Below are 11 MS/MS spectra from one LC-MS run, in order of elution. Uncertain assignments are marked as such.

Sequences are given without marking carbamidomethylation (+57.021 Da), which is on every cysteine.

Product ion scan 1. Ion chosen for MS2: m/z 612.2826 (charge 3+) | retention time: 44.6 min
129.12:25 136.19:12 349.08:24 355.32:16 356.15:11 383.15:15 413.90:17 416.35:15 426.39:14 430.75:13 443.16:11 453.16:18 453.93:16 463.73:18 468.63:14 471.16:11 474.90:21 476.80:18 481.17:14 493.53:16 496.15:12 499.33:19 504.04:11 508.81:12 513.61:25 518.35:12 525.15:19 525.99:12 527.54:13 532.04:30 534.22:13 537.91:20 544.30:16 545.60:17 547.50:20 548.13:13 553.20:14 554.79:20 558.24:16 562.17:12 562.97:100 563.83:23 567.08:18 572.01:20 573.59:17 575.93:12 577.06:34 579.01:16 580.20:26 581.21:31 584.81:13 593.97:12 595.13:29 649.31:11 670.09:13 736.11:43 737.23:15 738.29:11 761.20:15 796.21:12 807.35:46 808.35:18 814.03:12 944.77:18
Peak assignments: y8 807.35; y7 736.11; y8 13C 808.35; y7 13C 737.23; y5 562.17; y6 649.31
Candidate peptides:
* KSSISSGY[Phospho]HASSSQATR isolated at M+1, very weak
* KS[Phospho]SISSGYHASSSQATR isolated at M+1, very weak
* KSSIS[Phospho]SGYHASSSQATR isolated at M+1, very weak
* KSSISS[Phospho]GYHASSSQATR isolated at M+1, very weak
The site of the modification is ambiguous.
Precursor neutral mass: 1833.826 Da (M+1 peak)

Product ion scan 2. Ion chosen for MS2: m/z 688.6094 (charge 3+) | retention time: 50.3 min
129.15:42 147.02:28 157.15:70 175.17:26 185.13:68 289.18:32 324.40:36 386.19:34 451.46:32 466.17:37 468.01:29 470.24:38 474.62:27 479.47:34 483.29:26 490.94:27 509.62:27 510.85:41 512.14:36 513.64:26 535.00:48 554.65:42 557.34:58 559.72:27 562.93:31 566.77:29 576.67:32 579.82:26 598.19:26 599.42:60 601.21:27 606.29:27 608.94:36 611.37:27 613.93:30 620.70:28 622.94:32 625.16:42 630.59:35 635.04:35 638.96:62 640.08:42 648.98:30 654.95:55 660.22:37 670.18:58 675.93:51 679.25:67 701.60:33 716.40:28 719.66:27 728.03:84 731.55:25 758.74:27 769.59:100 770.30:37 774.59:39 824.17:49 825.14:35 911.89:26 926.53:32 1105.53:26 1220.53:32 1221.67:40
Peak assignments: y12²⁺ 728.03; a2 or y1-H2O 157.15; b2 185.13; y11²⁺ 679.25; y5 660.22; y3 386.19; y10 1220.53; y2 289.18; y1 175.17; y9 1105.53
Candidate peptides:
* LADQT[Phospho]PHDDNSENCPNR isolated at M+1, strong
Monoisotopic mass: 2061.7848 Da
Share of listed intensity explained: 19%
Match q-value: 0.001
Precursor neutral mass: 2062.806 Da (M+1 peak)

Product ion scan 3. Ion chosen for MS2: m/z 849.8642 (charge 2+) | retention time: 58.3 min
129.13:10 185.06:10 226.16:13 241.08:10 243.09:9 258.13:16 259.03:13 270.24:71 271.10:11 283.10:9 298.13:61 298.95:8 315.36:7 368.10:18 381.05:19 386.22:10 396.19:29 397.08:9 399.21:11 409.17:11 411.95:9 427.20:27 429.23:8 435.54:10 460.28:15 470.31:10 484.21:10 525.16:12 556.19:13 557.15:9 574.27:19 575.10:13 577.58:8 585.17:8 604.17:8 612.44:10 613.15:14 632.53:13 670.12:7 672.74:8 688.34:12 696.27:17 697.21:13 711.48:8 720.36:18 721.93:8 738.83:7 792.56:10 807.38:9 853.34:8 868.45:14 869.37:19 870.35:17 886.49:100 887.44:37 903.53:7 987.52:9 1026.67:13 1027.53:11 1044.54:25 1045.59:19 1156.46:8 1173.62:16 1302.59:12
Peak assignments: y8 886.49; b3-H3PO4 298.13; y8 13C 887.44; b3 396.19; b4-H3PO4 427.20; y10 1044.54; y10 13C 1045.59; y5 574.27; a3 368.10; y11 1173.62; y4 460.28; y8-H2O 868.45; b5-H3PO4 556.19; b4 525.16; y6 688.34; y12 1302.59; y3-NH3 or y7-H2O²⁺ 386.22; y1-H2O 129.13; b2-H3PO4 185.06; b2 283.10; y9 987.52; b3 13C 397.08; y11-NH3 1156.46
Candidate peptides:
* S[Phospho]DIEEGTPTNNGQQK isolated at M+1, very strong
Monoisotopic mass: 1696.6941 Da
Share of listed intensity explained: 49%
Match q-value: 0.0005
Precursor neutral mass: 1697.714 Da (M+1 peak)

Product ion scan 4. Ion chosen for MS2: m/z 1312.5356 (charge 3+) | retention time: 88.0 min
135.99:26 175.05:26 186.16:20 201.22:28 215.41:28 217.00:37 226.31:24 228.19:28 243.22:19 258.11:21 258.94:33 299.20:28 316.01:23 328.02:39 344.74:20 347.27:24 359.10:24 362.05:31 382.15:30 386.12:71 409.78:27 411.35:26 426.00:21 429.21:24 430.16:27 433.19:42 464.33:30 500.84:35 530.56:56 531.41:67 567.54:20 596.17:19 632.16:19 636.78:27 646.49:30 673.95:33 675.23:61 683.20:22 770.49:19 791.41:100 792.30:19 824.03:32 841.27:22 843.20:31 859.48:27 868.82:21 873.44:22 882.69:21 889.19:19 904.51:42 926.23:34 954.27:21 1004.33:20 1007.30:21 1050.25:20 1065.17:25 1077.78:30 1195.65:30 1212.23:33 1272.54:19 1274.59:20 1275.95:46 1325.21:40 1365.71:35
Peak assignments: y5 531.41; b4 433.19; y24²⁺ 1325.21; b2 217.00; Imm-Y 135.99; y3 347.27; y16²⁺ 882.69; b5 596.17
Candidate peptides:
* SEESYYAQNDVGQKGEEEQDGES[Phospho]GGYEDNEPSISK isolated at M+1, weak
Precursor neutral mass: 3934.585 Da (M+1 peak)

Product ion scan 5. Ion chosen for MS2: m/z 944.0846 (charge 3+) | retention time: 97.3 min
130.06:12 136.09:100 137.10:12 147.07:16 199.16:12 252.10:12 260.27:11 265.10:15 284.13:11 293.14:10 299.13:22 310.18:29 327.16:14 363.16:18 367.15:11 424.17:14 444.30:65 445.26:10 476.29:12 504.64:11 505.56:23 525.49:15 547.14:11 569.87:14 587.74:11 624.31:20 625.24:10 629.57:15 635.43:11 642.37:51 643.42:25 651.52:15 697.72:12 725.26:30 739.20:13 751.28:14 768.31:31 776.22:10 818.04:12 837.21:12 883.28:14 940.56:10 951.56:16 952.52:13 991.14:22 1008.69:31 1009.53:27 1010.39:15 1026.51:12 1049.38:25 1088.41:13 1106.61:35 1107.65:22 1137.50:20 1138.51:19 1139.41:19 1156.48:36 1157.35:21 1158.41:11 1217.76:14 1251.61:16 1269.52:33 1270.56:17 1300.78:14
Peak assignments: Imm-Y 136.09; y4 444.30; b11 1156.48; y10 1106.61; b12 1269.52; b7 768.31; y10-H3PO4 1008.69; b3 310.18; y9 1049.38; y10 13C 1107.65; b11 13C 1157.35; y11-H3PO4 1137.50; y6-H3PO4 624.31; b12 13C 1270.56; y9-H3PO4 951.56; y1 147.07; y9²⁺ 525.49; b8 883.28; b4 424.17; b7-NH3 751.28; y1-NH3 130.06; y2 260.27; b12²⁺ 635.43; y4 13C 445.26
Candidate peptides:
* TAHNTNEN[Deamidated]GSELYYEGPETPT[Phospho]PSLK, strong
Monoisotopic mass: 2829.2018 Da
Mass error: +10.6 ppm
Share of listed intensity explained: 50%
Precursor neutral mass: 2829.232 Da

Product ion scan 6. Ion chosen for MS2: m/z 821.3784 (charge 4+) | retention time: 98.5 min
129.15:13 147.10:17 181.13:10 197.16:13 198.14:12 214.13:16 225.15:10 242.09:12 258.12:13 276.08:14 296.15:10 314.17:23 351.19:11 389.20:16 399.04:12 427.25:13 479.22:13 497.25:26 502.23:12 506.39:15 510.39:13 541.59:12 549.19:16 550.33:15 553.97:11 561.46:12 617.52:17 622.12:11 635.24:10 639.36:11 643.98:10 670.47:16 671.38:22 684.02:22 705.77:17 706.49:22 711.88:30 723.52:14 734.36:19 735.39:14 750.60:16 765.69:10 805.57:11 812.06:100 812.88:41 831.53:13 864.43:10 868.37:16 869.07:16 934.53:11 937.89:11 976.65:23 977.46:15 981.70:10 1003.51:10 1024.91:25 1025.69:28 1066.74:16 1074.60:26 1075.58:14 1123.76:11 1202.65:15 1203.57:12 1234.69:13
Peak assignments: y14²⁺ 812.06; y9 1074.60; y18²⁺ 1024.91; y17²⁺ 976.65; y18³⁺ 684.02; y5 or b11²⁺ 617.52; y1 147.10; a2 214.13; y3 389.20; y15²⁺ 868.37; y11²⁺ or b7-H3PO4 670.47; y19-H3PO4²⁺ 1066.74; y10 1202.65; y9 13C 1075.58; y2 276.08; y1-H2O 129.15; y2-H2O 258.12; y4 or y8²⁺ 502.23; b2 242.09; y10 13C 1203.57; y20-H3PO4²⁺ 1123.76; b2-NH3 225.15; y8 1003.51
Candidate peptides:
* QLGNT[Phospho]SSVANT[Phospho]PSEIPDAHKAEQEDIIEK isolated at M+1, very weak
* QLGNT[Phospho]S[Phospho]SVANTPSEIPDAHKAEQEDIIEK isolated at M+1, very weak
* QLGNTSS[Phospho]VANT[Phospho]PSEIPDAHKAEQEDIIEK isolated at M+1, very weak
* QLGNT[Phospho]SS[Phospho]VANTPSEIPDAHKAEQEDIIEK isolated at M+1, very weak
The site of the modification is ambiguous.
Precursor neutral mass: 3281.484 Da (M+1 peak)

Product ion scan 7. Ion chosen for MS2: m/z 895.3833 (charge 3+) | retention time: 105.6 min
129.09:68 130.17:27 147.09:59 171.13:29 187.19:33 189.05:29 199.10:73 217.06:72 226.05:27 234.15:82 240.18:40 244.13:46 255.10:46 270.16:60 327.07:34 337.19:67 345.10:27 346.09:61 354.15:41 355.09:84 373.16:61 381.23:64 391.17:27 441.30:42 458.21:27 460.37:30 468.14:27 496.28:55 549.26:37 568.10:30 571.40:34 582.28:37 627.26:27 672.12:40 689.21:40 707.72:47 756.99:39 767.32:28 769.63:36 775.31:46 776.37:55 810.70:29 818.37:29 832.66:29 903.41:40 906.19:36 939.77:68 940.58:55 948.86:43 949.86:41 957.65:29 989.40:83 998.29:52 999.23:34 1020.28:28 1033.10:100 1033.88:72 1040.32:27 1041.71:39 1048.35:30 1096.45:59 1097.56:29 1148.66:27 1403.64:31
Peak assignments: b2 217.06; y1-H2O 129.09; b3 346.09; y1 147.09; y9²⁺ 568.10; a2 189.05; y14²⁺ 832.66; b10 1020.28; b21²⁺ 1148.66; y18²⁺ 1040.32
Candidate peptides:
* ESEGDSKTEGSEQEGEN[Deamidated]EKDEEIK, very weak
* ESEGDSKTEGSEQ[Deamidated]EGENEKDEEIK, very weak
The site of the modification is ambiguous.
Precursor neutral mass: 2683.128 Da

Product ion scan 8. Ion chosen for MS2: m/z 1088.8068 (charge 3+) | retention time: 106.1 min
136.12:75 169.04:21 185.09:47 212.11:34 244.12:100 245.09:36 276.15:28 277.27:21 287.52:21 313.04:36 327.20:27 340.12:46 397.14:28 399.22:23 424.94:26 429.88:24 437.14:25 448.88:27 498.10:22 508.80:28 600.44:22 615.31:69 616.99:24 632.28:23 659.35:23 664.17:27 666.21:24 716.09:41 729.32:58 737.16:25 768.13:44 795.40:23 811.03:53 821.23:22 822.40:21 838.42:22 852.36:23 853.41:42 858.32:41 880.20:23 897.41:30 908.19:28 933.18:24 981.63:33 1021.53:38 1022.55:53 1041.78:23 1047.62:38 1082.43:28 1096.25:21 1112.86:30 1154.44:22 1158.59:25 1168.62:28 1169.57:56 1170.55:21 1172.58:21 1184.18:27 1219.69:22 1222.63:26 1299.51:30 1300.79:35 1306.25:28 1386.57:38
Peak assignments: Imm-Y 136.12; y5 615.31; y6 729.32; y7 858.32; y11 1386.57; y8 1021.53; y10 1299.51; y2 276.15; y9 1168.62; y7²⁺ 429.88; b7 632.28
Candidate peptides:
* GGNSDSNYTN[Deamidated]GGVPNQNNSSMFYENPEITR, weak
* GGNSDSNYTNGGVPNQN[Deamidated]NSSMFYENPEITR, very weak
* GGNSDSNYTNGGVPN[Deamidated]QNNSSMFYENPEITR, very weak
* GGNSDSNYTNGGVPNQNN[Deamidated]SSMFYENPEITR, very weak
Precursor neutral mass: 3263.399 Da

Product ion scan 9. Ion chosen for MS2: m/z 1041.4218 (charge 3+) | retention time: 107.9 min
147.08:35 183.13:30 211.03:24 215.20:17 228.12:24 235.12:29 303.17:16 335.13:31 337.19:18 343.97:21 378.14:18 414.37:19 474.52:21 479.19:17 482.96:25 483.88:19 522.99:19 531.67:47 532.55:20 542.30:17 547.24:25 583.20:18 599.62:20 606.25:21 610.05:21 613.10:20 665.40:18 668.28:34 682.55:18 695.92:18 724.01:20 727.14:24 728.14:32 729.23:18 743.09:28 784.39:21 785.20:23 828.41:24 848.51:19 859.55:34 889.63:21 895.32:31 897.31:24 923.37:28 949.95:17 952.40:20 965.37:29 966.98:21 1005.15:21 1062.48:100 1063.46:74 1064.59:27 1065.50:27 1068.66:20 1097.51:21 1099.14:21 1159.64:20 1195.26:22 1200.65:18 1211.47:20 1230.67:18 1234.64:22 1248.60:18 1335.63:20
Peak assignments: y9 1062.48; y9 13C 1063.46; y9²⁺ 531.67; y1 147.08; y12²⁺ 668.28; y3 335.13; y8 965.37; b2 228.12; b2-NH3 211.03; y16²⁺ 897.31; y6 727.14; y7 828.41; b21-H3PO4²⁺ 1099.14; y17-H2O²⁺ 952.40; y19²⁺ 1068.66; y5 613.10; y12 1335.63; y11 1248.60
Candidate peptides:
* LNN[Deamidated]GSGT[Phospho]FDDVELDNDSGEPHTNYDGMK, moderate
* LNNGSGT[Phospho]FDDVELDN[Deamidated]DSGEPHTNYDGMK, very weak
Precursor neutral mass: 3121.244 Da

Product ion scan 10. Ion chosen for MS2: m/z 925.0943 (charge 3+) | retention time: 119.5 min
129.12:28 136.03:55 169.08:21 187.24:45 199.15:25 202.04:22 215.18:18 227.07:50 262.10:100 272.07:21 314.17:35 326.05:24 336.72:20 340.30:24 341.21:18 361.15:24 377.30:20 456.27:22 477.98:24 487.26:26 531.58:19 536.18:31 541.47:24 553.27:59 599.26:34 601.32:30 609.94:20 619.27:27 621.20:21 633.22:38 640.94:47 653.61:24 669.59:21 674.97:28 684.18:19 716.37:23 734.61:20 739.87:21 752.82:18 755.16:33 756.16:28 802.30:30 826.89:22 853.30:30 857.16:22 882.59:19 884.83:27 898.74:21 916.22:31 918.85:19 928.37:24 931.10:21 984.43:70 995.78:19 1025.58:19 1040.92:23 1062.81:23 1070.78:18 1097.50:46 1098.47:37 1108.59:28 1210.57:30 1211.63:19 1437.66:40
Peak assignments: y2 262.10; y8 984.43; Imm-Y 136.03; y9 1097.50; y9 13C 1098.47; y6 755.16; b10²⁺ 536.18; y13²⁺ 802.30; y7-NH3 853.30; y10 1210.57; b2-NH3 199.15; y3 377.30; precursor-H2O³⁺ 918.85; y10 13C 1211.63
Candidate peptides:
* SKSFVGTAEYVS[Phospho]PELLNDNYTDSR isolated at M+1, weak
* SKS[Phospho]FVGTAEYVSPELLNDNYTDSR isolated at M+1, very weak
* S[Phospho]KSFVGTAEYVSPELLNDNYTDSR isolated at M+1, very weak
The site of the modification is ambiguous.
Precursor neutral mass: 2772.261 Da (M+1 peak)

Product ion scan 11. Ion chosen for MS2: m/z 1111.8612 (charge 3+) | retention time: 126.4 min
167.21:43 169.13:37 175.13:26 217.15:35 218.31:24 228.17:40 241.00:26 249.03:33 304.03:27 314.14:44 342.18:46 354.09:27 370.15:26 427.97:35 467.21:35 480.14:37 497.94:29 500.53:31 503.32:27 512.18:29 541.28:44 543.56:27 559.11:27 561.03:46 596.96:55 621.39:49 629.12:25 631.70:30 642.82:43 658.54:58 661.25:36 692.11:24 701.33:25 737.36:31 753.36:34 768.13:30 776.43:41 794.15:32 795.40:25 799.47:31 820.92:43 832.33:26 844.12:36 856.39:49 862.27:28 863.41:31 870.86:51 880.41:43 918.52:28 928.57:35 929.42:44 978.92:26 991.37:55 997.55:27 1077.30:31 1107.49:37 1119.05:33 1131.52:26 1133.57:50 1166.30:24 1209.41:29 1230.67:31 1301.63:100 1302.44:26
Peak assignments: y14 1301.63; y12 1133.57; y3²⁺ 167.21; y7 661.25; y17²⁺ 794.15; b26-H3PO4²⁺ 1230.67; y9 862.27; y5 503.32; b12-H3PO4²⁺ 543.56; y14 13C 1302.44; b4-H3PO4 370.15; b8-H2O 795.40; b12-NH3 1166.30
Candidate peptides:
* KAS[Phospho]TGSSNDPSAMTPFSSVVPAISASNASVADAK isolated at M+1, very weak
* KASTGS[Phospho]SNDPSAMTPFSSVVPAISASNASVADAK isolated at M+1, very weak
* KASTGSS[Phospho]NDPSAMTPFSSVVPAISASNASVADAK isolated at M+1, very weak
* KAST[Phospho]GSSNDPSAMTPFSSVVPAISASNASVADAK isolated at M+1, very weak
The site of the modification is ambiguous.
Precursor neutral mass: 3332.562 Da (M+1 peak)

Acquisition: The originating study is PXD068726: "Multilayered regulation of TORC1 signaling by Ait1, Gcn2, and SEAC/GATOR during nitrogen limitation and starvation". Organism(s): Saccharomyces cerevisiae. Protease: trypsin. The instrument used was Orbitrap Fusion Lumos. MS2 resolution: low (0.5 m/z tolerance).